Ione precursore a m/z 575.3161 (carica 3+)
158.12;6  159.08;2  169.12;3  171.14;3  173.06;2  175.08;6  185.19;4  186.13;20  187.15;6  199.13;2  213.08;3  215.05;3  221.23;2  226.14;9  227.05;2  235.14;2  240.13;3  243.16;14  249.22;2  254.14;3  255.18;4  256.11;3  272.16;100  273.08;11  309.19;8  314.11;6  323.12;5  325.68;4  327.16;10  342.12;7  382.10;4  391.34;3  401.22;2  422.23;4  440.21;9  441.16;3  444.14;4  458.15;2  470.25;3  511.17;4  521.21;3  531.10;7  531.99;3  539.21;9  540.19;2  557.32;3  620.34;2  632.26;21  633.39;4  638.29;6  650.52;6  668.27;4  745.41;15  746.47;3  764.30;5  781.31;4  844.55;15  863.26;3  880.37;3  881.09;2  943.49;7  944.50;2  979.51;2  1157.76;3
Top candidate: NAGVPQTLVVITSGDPR
Reliability: near certain, 99%
Monoisotopic mass: 1722.9264 Da | Error: +0.0 ppm | Bond coverage: 12 of 16 | Taxon: Homo sapiens | Measured neutral mass: 1722.926 Da
Peak annotations: 175.08 is y1; 272.16 is y2; 444.14 is y4; 632.26 is y6; 745.41 is y7; 844.55 is y8; 943.49 is y9; 1157.76 is y11; 186.13 is b2; 243.16 is b3; 342.12 is b4; 668.27 is b7; 781.31 is b8; 391.34 is b8 2+; 880.37 is b9; 979.51 is b10; 254.14 is y2-H2O; 169.12 is b2-NH3; 226.14 is b3-NH3; 215.05 is a3; 539.21 is a6; 633.39 is y6 isotope; 746.47 is y7 isotope; 944.50 is y9 isotope

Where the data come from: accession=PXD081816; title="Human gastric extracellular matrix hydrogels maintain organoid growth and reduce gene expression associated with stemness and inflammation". The origin of the sample is Homo sapiens. Recorded for this sample: clinical group: normal; extract: chloroform/methanol precipitated protein, tryptic digest. enzyme=trypsin. Instrument: Orbitrap Eclipse. Low-resolution MS/MS; allow 0.5 m/z on fragment masses.